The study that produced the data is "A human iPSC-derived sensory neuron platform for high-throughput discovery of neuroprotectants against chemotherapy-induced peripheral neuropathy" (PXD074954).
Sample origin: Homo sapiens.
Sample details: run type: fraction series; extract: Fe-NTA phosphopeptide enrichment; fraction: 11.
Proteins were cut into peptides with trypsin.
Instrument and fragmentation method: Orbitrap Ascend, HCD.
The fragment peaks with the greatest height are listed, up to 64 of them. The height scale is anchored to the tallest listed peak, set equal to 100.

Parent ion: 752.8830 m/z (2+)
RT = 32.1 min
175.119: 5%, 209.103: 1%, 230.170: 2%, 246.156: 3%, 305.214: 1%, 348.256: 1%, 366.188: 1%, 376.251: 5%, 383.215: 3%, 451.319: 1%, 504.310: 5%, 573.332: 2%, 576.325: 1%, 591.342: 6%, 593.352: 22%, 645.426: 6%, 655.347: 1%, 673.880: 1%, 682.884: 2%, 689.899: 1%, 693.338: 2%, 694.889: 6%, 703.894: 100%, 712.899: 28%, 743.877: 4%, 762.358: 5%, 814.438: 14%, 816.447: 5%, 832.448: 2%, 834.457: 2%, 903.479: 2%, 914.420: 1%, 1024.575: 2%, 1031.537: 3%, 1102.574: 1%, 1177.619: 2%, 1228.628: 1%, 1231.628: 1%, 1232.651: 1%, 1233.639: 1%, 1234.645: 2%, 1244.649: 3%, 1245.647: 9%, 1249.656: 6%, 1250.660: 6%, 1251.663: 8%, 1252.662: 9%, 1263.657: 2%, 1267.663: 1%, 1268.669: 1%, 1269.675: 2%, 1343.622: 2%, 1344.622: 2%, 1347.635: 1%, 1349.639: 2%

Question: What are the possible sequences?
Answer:
1. (+304.21)-AQSPGS(+79.97)PLHAR | confident, 98%

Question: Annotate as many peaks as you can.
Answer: 175.119 [y1], 246.156 [y2], 383.215 [y3], 593.352 [y5], 914.420 [y8], 376.251 [b1], 504.310 [b2], 591.342 [b3], 366.188 [y3-NH3], 576.325 [y5-NH3], 816.447 [y8-H3PO4], 903.479 [y9-H3PO4], 1031.537 [y10-H3PO4], 573.332 [b3-H2O], 814.438 [b6-H3PO4], 1024.575 [b8-H3PO4], 348.256 [a1], 703.894 [p-H3PO4 2+], 743.877 [p-H2O 2+], 209.103 [HA internal], 305.214 [intact tag]

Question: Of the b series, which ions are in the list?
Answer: b1, b2 and b3.

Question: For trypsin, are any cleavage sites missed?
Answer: No missed cleavages.

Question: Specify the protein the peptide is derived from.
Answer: Protein Shroom2 (SHROOM2, Q13796), residues 1034 to 1044.

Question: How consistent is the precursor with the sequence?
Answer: m/z calculated: 752.8833. Resulting error: -0.4 ppm.